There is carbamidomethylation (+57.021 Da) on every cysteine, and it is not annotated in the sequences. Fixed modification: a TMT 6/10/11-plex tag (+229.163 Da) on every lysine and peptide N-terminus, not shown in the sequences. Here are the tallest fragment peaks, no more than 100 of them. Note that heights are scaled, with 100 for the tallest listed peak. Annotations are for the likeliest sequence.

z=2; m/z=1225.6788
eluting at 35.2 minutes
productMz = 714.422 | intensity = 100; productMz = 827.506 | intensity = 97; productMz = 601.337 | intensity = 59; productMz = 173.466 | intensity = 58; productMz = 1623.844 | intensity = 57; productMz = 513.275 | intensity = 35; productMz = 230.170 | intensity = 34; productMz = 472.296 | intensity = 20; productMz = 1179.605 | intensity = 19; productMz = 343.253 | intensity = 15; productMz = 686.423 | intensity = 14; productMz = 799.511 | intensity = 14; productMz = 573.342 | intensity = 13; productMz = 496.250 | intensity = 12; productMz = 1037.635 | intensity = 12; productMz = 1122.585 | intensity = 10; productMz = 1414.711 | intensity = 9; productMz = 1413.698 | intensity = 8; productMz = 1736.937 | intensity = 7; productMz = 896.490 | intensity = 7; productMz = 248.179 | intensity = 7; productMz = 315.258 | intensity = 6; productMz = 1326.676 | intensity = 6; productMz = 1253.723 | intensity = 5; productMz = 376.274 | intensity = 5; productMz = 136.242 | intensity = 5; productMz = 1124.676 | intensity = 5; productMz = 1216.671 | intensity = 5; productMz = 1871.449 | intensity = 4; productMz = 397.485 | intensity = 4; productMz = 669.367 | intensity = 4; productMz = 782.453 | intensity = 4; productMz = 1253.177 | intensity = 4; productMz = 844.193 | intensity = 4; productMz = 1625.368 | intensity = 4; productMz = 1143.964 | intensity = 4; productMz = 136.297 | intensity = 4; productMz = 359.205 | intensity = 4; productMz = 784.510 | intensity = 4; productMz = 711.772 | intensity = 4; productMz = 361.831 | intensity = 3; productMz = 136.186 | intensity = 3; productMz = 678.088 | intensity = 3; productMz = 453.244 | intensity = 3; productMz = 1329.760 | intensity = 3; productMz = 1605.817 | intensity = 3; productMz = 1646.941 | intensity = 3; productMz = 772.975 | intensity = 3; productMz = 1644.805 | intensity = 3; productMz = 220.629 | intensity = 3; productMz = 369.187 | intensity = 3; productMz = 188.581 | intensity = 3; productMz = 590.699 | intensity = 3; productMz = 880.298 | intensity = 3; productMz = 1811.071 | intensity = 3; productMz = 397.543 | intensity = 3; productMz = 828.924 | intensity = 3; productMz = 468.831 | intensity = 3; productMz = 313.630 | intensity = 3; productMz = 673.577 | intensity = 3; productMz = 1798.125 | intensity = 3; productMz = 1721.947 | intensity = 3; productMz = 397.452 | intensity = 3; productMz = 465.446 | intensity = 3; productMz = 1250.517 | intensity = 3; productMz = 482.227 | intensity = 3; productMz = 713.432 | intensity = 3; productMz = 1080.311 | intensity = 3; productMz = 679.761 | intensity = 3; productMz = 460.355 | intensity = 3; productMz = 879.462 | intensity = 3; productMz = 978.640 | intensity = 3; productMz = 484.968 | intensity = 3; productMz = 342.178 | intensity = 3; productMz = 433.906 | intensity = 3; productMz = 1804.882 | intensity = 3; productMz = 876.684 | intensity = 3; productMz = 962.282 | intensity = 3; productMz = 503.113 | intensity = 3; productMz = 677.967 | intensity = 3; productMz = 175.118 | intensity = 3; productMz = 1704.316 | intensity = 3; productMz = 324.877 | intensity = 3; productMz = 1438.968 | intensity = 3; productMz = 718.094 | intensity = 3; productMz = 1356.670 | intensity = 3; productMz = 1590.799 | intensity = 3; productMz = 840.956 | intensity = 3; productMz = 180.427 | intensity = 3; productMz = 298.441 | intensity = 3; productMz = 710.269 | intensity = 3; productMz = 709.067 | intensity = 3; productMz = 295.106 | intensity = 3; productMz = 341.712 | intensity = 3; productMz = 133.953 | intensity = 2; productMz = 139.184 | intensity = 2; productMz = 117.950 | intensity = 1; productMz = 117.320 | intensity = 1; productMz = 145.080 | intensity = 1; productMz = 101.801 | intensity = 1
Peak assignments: 175.118 [y1], 230.170 [whole tag], 315.258 [a1], 342.178 [y3-NH3], 343.253 [b1], 359.205 [y3], 472.296 [b2], 496.250 [y5-NH3], 513.275 [y5], 573.342 [a3], 601.337 [b3], 669.367 [y7], 686.423 [a4], 714.422 [b4], 782.453 [y8], 799.511 [a5], 827.506 [b5], 879.462 [y9-NH3], 896.490 [y9], 1037.635 [b7], 1122.585 [y11], 1124.676 [b8], 1179.605 [y12], 1216.671 [precursor-H2O++], 1253.723 [b9-H2O], 1326.676 [y13], 1413.698 [y14], 1414.711 [y14 isotope], 1605.817 [y16-H2O], 1623.844 [y16], 1736.937 [y17]
Peptide call: LEELLPLSFGPENLGVPGPSR
Reliability: near certain
Mass error: +0.4 ppm
Precursor neutral mass: 2449.343 Da
Order taken from the database: P6-L7, P11-E12, G15-V16, P17-G18, P19-S20

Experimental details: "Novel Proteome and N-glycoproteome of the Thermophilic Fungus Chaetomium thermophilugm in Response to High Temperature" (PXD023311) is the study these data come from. The sample was obtained from Thermochaetoides thermophila. Recorded for this sample: strain: CGMCC 3.17990; material: mycelium; medium: CCM medium; time: 3 days growth; temperature: 30, 50 and 55 °C mixed in one TMT set; fraction: 13. The protease here was trypsin. Instrument = Q Exactive Plus; fragmentation = HCD.